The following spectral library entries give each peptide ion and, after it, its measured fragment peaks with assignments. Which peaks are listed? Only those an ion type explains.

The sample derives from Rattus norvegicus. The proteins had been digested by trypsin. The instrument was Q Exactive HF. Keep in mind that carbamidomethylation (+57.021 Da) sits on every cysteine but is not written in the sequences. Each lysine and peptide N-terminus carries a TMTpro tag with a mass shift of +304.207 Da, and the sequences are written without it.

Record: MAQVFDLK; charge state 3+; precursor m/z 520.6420
120.081[100] (imm. F)
305.215[19] (tag ion)
436.255[14] (b1)
451.320[69] (y1)
507.292[21] (b2)
564.404[18] (y2)
635.351[58] (b3)
679.431[17] (y3)
734.420[15] (b4)
826.498[9] (y4)
P(correct): 0.99